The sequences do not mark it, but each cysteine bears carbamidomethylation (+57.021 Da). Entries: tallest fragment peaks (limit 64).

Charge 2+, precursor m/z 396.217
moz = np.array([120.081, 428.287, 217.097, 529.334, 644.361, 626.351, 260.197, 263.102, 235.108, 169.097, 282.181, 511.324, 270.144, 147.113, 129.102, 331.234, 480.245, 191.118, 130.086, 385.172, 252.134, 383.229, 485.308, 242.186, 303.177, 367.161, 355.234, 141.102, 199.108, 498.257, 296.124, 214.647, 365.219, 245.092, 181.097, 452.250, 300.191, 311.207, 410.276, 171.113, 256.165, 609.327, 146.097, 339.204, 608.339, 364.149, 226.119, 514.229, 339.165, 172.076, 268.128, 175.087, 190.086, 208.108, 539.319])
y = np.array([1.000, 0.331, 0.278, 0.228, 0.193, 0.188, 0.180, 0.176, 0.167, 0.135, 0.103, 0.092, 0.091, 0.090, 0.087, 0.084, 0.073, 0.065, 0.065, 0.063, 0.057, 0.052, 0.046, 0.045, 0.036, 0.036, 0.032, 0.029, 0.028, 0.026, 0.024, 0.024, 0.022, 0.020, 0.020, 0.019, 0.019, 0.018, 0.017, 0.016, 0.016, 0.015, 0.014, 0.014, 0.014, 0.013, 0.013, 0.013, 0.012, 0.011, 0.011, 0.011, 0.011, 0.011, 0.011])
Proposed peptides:
1. FN(deam)TPALK	0.99
Modified residues: deamidation on N2
Chemical formula: C37H58N8O11
Matched intensity: 81%
Taxon: Homo sapiens
Observed mass: 790.419 Da
Order not fixed by the main ion series: none
Fragment ions:
147.113 y1
260.197 y2
331.234 y3
428.287 y4
214.647 y4^2
529.334 y5
644.361 y6
263.102 b2
364.149 b3
129.102 y1-H2O
130.086 y1-NH3
242.186 y2-H2O
410.276 y4-H2O
511.324 y5-H2O
256.165 y5-H2O^2
626.351 y6-H2O
245.092 b2-H2O
514.229 b5-H2O
235.108 a2
141.102 PA-CO internal
169.097 PA internal
171.113 TP-CO internal
181.097 TP-H2O internal
199.108 TP internal
252.134 TPA-H2O internal
270.144 TPA internal
282.181 PAL internal
383.229 TPAL internal
385.172 N(deam)TPA internal
120.081 imm. F

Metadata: Sample origin: Homo sapiens. The protein sample was treated with trypsin for digestion. Ions fragmented via HCD.